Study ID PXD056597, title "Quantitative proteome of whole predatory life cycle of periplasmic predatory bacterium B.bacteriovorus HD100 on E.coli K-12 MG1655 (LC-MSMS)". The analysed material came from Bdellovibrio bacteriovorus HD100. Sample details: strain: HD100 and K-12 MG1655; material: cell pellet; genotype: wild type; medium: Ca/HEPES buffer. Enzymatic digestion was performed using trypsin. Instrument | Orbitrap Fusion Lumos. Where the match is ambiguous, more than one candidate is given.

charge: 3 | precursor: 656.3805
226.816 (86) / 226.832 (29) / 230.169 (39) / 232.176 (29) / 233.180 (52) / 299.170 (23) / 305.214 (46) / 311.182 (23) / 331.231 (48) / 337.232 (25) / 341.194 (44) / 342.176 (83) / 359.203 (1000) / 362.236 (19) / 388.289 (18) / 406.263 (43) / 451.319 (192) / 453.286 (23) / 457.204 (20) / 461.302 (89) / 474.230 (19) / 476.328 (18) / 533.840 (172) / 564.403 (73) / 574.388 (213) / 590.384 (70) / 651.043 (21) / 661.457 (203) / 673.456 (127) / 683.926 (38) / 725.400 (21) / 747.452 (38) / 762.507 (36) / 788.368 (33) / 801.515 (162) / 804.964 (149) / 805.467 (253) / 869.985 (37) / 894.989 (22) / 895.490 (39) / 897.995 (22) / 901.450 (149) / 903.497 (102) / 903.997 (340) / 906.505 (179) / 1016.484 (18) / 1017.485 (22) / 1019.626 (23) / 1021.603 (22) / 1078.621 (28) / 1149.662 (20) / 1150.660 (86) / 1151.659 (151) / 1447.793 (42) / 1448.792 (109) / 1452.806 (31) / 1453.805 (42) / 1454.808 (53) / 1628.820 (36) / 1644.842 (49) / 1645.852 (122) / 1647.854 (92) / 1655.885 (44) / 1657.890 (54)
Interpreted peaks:
y3 +PSR 359.203
y4 +D 474.230
y6 +WQ 788.368
y7 +I 901.450
y8 +D 1016.484
y9 +K[TMTpro] 1448.792
b1 +[TMTpro]-T 406.263
b3^2+ +LK[TMTpro] 476.328
b4^2+ +D 533.840
b5^2+ +I 590.384
b7^2+ +WQ 747.452
b8^2+ +D 804.964
y3-H2O 341.194
y3-NH3 342.176
y4-NH3 457.204
whole tag 305.214
b8^2+ 13C 805.467
y8 13C 1017.485
Match: [TMTpro]-TLK[TMTpro]DIWQDPSR
Match confidence: 99%
Formula: C76[13C]14H145N19[15N]4O25
Calculated mass: 1966.1133 Da
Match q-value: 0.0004
Species: Bdellovibrio bacteriovorus
Order not shown by the fragments: W6-Q7, P9-R11
Probable co-eluting peptide: [TMTpro]-GVIVQYGGQTPLK[TMTpro] (3+, m/z 656.73): y1 451.319, b2 461.302, y2 564.403, b3 574.388, y3 661.457, b4 673.456, y4 762.507, b5 801.515, b7 1021.603, b8 1078.621